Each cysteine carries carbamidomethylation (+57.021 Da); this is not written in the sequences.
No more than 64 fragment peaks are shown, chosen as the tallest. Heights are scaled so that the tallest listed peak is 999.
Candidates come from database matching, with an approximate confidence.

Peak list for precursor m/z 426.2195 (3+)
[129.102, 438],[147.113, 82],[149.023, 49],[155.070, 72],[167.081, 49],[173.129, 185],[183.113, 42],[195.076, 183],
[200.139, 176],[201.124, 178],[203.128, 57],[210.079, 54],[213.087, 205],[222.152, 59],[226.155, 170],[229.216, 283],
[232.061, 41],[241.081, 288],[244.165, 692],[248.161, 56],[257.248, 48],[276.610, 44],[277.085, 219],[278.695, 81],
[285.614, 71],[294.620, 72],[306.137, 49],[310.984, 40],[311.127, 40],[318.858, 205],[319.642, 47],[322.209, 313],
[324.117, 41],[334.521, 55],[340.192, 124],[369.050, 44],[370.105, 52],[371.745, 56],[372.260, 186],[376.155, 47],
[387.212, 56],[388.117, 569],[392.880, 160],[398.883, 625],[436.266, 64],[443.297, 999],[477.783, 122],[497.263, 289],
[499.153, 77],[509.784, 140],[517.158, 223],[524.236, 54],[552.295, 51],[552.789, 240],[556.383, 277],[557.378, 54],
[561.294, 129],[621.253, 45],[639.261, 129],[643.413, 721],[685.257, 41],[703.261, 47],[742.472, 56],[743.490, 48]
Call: EEM(ox)EVSLAKPK [99%]
Precursor error: -1.1 ppm; Organism: Homo sapiens; Order not shown by the fragments: none
Fragment annotation: 147.113 -> y1, 244.165 -> y2, 372.260 -> y3, 443.297 -> y4, 222.152 -> y4++, 556.383 -> y5, 278.695 -> y5++, 643.413 -> y6, 322.209 -> y6++, 371.745 -> y7++, 436.266 -> y8++, 509.784 -> y9++, 340.192 -> y9+++, 129.102 -> y1-H2O, 226.155 -> y2-H2O, 477.783 -> y9-CH4SO++, 241.081 -> b2-H2O, 388.117 -> b3-H2O, 517.158 -> b4-H2O, 703.261 -> b6-H2O, 173.129 -> int. SL-CO, 183.113 -> int. SL-H2O, 200.139 -> int. AK, 201.124 -> int. SL, 277.085 -> int. EM(ox), 376.155 -> int. M(ox)EV

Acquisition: Material from Homo sapiens was analysed. Fragmented by HCD.